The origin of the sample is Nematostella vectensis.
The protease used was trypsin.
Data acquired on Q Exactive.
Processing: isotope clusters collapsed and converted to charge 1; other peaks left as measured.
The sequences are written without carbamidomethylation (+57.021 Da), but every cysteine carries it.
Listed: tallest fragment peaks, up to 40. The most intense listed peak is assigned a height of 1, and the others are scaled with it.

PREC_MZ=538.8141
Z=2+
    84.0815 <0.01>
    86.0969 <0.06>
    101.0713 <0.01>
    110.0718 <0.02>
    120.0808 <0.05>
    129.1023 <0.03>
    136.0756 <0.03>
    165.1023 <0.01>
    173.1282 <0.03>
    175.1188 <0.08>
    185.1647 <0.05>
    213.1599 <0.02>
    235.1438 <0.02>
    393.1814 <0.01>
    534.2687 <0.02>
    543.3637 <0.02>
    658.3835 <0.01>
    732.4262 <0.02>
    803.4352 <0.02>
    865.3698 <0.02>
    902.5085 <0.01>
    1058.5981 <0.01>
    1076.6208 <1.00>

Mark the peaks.
y1 +R = 175.1188, y5 = 543.3637, y6 +D = 658.3835, b4 = 534.2687, b7 +GVL = 803.4352, b8 +V = 902.5085, a2 = 235.1438, p = 1076.6208, imm. L/I = 86.0969, imm. Y = 136.0756

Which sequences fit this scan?
VYRDGVLVR
Probability: 0.99
Also possible: n/a

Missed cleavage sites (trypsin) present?
Uncut after R3; total 1.

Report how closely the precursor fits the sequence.
Taking 538.8142 as the calculated m/z, the error equals -0.2 ppm.

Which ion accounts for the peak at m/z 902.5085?
That's b8 at m/z 902.5085, in other words the first 8 residues (VYRDGVLV), charge 1+.

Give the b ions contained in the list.
b4, b7 and b8.